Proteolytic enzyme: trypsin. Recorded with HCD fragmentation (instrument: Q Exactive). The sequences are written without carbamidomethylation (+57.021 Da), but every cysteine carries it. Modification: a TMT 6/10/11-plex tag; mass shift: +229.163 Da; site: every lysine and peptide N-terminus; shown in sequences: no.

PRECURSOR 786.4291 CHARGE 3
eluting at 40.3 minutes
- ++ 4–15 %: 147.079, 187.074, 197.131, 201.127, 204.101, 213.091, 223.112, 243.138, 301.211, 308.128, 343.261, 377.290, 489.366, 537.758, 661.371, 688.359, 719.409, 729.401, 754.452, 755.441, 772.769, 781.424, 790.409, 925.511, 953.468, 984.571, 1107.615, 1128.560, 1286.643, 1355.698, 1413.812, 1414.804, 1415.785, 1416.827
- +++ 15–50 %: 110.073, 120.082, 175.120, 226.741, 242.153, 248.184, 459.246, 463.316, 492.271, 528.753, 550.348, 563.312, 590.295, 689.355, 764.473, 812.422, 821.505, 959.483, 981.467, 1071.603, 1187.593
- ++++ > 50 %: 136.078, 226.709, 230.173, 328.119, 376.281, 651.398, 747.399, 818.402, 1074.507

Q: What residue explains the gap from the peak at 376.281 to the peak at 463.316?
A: The gap amounts to 87.035; the matching residue is serine (S) at residue mass 87.032.

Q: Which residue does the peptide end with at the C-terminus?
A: Lysine, written K.

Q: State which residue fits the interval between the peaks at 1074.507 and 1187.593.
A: The difference is 113.086, which corresponds to leucine or isoleucine (L/I), residue mass 113.084.

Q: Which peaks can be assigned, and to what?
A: 120.082 Imm-F; 136.078 Imm-Y; 187.074 internal-DA; 213.091 internal-PD; 230.173 whole tag; 308.128 internal-SYG; 328.119 internal-PDD; 376.281 y1; 377.290 y1 13C; 463.316 y2; 492.271 b2; 550.348 y3; 563.312 b3; 651.398 y4; 719.409 a5; 747.399 b5; 764.473 y5; 821.505 y6; 959.483 b7; 984.571 y7; 1071.603 y8; 1074.507 b8; 1187.593 b9; 1355.698 b11-H2O

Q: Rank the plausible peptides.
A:
* FDAPSPDDLVSYGLTSSK - 99%

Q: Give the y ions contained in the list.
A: y1, y2, y3, y4, y5, y6, y7 and y8.

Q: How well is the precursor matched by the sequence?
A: The calculated m/z is 786.4141, so the error is +19.1 ppm.